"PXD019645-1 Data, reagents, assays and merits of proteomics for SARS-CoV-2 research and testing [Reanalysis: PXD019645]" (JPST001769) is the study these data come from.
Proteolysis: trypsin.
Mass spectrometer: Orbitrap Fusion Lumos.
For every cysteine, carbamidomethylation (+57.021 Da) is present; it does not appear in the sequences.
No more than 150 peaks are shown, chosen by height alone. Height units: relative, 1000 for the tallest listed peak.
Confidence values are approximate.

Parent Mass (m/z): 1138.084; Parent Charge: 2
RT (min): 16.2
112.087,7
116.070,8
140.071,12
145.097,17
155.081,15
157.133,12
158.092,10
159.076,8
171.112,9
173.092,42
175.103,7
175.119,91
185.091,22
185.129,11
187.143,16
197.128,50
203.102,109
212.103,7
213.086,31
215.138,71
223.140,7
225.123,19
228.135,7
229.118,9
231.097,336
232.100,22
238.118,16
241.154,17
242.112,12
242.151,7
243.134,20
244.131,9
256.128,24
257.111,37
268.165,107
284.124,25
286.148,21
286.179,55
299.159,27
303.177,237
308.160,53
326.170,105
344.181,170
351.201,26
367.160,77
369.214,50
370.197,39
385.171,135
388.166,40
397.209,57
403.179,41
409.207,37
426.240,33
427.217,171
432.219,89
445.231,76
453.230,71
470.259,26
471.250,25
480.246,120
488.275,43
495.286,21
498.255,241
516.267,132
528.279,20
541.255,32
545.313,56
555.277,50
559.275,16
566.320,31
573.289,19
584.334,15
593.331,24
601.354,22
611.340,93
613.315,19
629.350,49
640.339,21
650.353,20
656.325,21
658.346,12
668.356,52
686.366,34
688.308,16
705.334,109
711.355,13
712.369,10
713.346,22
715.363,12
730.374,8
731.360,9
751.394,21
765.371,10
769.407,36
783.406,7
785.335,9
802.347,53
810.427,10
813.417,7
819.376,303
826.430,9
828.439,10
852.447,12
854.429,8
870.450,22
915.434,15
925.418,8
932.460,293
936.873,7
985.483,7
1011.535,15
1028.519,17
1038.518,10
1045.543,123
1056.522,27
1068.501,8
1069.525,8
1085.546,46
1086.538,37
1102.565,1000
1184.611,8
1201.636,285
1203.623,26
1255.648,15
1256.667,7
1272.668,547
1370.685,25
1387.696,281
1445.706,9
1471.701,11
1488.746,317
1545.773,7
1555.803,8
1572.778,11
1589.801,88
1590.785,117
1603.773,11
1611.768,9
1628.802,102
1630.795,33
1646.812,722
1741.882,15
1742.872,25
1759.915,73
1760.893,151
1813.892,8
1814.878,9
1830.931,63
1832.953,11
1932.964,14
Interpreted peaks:
- y1 +R, 175.12
- y2 +Q, 303.18
- y3 +E, 432.22
- y5 +CL, 705.33
- y6 +N, 819.38
- y7 +L, 932.46
- y8 +L, 1045.54
- y9 +G, 1102.57
- y10 +V, 1201.64
- y11 +A, 1272.67
- y12 +D, 1387.70
- y13 +T, 1488.75
- y14 +T, 1589.80
- y15 +G, 1646.81
- y17 +AL, 1830.93
- b2 +TE, 231.10
- b3 +L, 344.18
- b4 +T, 445.23
- b5 +A, 516.27
- b6 +L, 629.35
- b7 +G, 686.37
- y1-NH3, 158.09
- y2-NH3, 286.15
- y4-NH3, 528.28
- y5-NH3, 688.31
- y6-NH3, 802.35
- y7-NH3, 915.43
- y8-NH3, 1028.52
- y9-NH3, 1085.55
- y10-NH3, 1184.61
- y11-NH3, 1255.65
- y14-NH3, 1572.78
- y15-H2O, 1628.80
- y16-H2O, 1741.88
- y16-NH3, 1742.87
- y17-NH3, 1813.89
- b2-H2O, 213.09
- b3-H2O, 326.17
- b4-H2O, 427.22
- b5-H2O, 498.26
- b6-H2O, 611.34
- b7-H2O, 668.36
- b8-H2O, 769.41
- b9-H2O, 870.45
- b10-H2O, 985.48
- b11-H2O, 1056.52
- a2, 203.10
- a6, 601.35
- int TA-CO, 145.10
- int TA-H2O, 155.08
- int AL-CO, 157.13
- int GT, 159.08
- int LG, 171.11
- int TA, 173.09
- int AL, 185.13
- int LT-CO, 187.14
- int LT-H2O, 197.13
- int LT, 215.14
- int EL-H2O, 225.12
- int LN, 228.14
- int ALG, 242.15
- int EL, 243.13
- int LNC, 388.17
- immonium R-NH3, 112.09
- b2 M+1, 232.10
ID: TELTALGTTDAVGLLNCLEQR
Probability: 0.99
Modifications: only the fixed ones
Calculated mass: 2274.1526 Da
Intensity explained: 75%
Bonds covered: 18 of 20
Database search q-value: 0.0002
Precursor neutral mass: 2274.153 Da